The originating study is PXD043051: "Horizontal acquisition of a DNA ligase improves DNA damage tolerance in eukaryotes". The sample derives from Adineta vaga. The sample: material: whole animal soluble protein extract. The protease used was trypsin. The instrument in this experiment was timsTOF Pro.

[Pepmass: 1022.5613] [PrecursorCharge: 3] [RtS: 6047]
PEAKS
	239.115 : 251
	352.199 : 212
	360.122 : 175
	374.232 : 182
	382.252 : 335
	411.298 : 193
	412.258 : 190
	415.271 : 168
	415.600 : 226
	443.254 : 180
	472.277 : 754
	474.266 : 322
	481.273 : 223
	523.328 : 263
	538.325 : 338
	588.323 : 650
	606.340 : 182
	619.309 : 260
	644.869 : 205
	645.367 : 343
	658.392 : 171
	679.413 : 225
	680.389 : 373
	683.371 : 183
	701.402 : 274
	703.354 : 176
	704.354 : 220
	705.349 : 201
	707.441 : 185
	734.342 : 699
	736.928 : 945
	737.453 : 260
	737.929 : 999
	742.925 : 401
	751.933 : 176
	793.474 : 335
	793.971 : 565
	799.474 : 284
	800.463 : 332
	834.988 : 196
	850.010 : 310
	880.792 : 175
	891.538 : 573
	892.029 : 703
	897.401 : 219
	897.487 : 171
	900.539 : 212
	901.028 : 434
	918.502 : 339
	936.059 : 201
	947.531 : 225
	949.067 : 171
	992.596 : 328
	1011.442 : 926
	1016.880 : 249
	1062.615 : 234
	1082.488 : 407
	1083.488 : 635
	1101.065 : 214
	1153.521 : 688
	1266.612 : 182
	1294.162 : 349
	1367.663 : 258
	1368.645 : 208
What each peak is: 472.277 is y4, 619.309 is y5 +M(+15.99), 734.342 is y6 +D, 897.401 is y7 +Y, 1011.442 is y8 +N, 1082.488 is y9 +A, 1153.521 is y10 +A, 1266.612 is y11 +I, 1367.663 is y12 +T, 523.328 is b6, 707.441 is b8 +AI, 679.413 is b14(2+), 736.928 is b15(2+) +D, 793.474 is b16(2+) +L, 850.010 is b17(2+) +L, 900.539 is b18(2+) +T, 992.596 is b20(2+) +IA, 891.538 is b18-H2O(2+), 1016.880 is prec-NH3(3+), 352.199 is internal HTL, 360.122 is internal DM(+15.99)P, 443.254 is internal DLLT, 793.971 is b16(2+) iso1
Possible sequences:
#1 LALPGAAISHTLVIDLLTIAANYDM(+15.99)PDLK 99%
Error: +3.3 ppm
Bonds covered: 14 of 28